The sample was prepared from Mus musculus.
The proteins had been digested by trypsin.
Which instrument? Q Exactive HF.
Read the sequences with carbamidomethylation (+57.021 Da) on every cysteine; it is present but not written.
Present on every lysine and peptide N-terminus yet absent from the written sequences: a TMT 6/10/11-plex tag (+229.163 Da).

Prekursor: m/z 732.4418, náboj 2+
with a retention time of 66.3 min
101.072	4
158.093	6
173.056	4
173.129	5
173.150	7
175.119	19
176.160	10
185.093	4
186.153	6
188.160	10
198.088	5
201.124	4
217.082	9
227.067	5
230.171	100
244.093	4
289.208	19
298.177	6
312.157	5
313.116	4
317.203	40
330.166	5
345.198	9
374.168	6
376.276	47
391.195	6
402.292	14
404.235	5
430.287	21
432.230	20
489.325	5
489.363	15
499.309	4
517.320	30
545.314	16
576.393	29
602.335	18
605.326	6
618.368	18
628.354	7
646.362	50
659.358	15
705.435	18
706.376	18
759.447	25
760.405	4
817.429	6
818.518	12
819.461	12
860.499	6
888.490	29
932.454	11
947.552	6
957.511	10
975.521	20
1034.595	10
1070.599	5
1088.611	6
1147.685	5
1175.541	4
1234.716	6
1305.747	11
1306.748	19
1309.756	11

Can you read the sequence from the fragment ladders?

Precursor (2+) at m/z 732.4418: neutral mass 1462.869 Da.

Here is the y series, read from the C-terminus and starting from water plus a proton (19.018):
y1 376.276: +357.258 = K(+229.16)
y2 489.363: +113.087 = L/I
y3 576.393: +87.030 = S
y4 705.435: +129.042 = E
y5 818.518: +113.083 = L/I
y7 1034.595: +216.077 = tentatively D + T, or E + S, order unknown
y8 1147.685: +113.090 = L/I
Gap between the last y ion and the whole peptide (MH+): 316.19 = S with the terminal +229.16

We read the b series from the N-terminus, starting from a proton (1.007):
b1 317.203: +316.196 = S with the terminal +229.16
b2 430.287: +113.084 = L/I
b3 517.320: +87.033 = S
b4 646.362: +129.042 = E
b5 759.447: +113.085 = L/I
b6 888.490: +129.043 = E
b7 975.521: +87.031 = S
b8 1088.611: +113.090 = L/I
Step from the last b ion to MH+ less water: 357.25 = K(+229.16)

The peptide matched here is SLSELESLK; its mass is calculated as 1462.865 Da. The mass differences alone cannot distinguish L from I.

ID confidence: near certain
Peak identities: 230.171 is cleaved tag; 646.362 is b4; 376.276 is y1; 317.203 is b1; 517.320 is b3; 888.490 is b6; 576.393 is y3; 759.447 is b5; 430.287 is b2; 975.521 is b7; 289.208 is a1; 705.435 is y4; 618.368 is a4; 489.363 is y2; 402.292 is a2; 818.518 is y5; 1034.595 is y7; 957.511 is b7-H2O; 217.082 is int. SE; 628.354 is b4-H2O; 860.499 is a6; 1088.611 is b8; 1070.599 is b8-H2O; 312.157 is int. LSE-H2O; 330.166 is int. LSE; 173.129 is int. LS-CO; 489.325 is a3; 1147.685 is y8; 499.309 is b3-H2O; 201.124 is int. LS